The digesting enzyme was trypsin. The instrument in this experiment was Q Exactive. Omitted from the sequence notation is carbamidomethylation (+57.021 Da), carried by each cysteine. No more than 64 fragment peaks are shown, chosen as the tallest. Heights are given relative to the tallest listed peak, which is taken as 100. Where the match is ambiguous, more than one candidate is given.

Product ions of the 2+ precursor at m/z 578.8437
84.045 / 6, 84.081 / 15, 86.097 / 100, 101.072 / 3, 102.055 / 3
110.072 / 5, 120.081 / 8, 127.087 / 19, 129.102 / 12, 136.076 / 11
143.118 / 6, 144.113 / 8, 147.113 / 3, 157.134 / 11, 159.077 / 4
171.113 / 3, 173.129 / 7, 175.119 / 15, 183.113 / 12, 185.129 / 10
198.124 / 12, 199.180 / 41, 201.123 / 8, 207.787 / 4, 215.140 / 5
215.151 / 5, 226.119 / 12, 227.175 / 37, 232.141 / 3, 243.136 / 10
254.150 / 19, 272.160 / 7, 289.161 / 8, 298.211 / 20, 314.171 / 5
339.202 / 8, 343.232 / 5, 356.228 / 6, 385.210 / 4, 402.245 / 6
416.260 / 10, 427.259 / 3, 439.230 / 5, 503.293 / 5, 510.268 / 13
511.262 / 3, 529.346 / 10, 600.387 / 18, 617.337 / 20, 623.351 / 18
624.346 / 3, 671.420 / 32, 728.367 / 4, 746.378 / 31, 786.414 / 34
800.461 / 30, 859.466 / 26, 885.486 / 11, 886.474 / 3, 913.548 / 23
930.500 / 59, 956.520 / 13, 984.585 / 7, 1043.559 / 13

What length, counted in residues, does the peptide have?
Residue count: 11.

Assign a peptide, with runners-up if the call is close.
  LLALENTIGGR: 90%

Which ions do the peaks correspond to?
imm. L/I 86.097
y_9+ 930.500
a_2+ 199.180
b_2+ 227.175
y_7+ 746.378
y_8+ 859.466
y_6+ 617.337
b_3+ 298.211
internal TIG-H2O 254.150
y_1+ 175.119
internal LA-CO 157.134
internal LA 185.129
y_3+ 289.161
internal TIG 272.160
y_4+ 402.245
imm. E-H2O 84.045
internal IG-CO 143.118
internal ALE 314.171
y_5+ 503.293
internal TI 215.140
y_7-H2O+ 728.367
y_2+ 232.141
imm. E 102.055
internal IG 171.113

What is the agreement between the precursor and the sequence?
The calculated value is m/z 578.8379, and the resulting error is +10.1 ppm.

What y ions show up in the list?
y1, y2, y3, y4, y5, y6, y7, y8 and y9.